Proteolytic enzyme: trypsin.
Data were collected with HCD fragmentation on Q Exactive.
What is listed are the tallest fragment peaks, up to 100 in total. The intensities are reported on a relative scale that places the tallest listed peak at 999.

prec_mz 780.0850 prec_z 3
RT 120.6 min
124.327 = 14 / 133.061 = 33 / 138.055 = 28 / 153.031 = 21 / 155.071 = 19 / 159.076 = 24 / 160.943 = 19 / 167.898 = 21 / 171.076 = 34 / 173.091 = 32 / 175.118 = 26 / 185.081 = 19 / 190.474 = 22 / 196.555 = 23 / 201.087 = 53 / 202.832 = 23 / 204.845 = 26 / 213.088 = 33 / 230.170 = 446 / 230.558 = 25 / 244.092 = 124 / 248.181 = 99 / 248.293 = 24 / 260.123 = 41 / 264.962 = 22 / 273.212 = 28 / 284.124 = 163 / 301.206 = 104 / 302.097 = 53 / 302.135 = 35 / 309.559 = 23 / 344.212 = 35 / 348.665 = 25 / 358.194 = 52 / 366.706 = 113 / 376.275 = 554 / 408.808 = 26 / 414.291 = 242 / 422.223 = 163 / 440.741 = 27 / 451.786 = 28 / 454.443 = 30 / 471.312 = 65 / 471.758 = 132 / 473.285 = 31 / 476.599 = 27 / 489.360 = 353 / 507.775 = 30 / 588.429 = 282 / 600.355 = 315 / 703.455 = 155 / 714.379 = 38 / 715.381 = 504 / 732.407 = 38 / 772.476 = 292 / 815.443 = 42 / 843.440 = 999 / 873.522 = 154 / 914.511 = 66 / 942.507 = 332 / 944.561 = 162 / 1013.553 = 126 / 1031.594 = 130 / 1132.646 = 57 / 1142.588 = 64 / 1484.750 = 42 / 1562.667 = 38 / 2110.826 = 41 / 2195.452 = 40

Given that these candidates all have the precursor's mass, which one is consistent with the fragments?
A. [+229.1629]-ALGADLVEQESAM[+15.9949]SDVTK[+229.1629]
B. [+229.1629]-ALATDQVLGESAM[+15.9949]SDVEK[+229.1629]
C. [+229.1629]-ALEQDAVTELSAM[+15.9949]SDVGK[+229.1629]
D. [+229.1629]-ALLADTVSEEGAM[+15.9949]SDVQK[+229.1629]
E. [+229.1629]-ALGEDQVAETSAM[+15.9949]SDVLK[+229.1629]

[+229.1629]-ALGEDQVAETSAM[+15.9949]SDVLK[+229.1629], option E. A count of matched b and y ions gives 4 for A, 3 for B, 3 for C, 3 for D and 13 for E.

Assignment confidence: fairly high
Interpreted peaks: 159.076: internal SA, 173.091: internal AE-CO, 201.087: internal AE, 230.170: whole tag, 244.092: internal DQ, 260.123: internal TSA, 273.212: a1, 284.124: internal AET-H2O, 301.206: b1, 302.097: internal GED, 302.135: internal AET, 376.275: y1, 414.291: b2, 471.312: b3, 489.360: y2, 588.429: y3, 600.355: b4, 703.455: y4, 715.381: b5, 772.476: y5-H2O, 815.443: a6, 843.440: b6, 873.522: y6-CH4SO, 914.511: a7, 942.507: b7, 944.561: y7-CH4SO, 1013.553: b8, 1031.594: y8-CH4SO, 1132.646: y9-CH4SO, 1142.588: b9, 1484.750: b13-CH4SO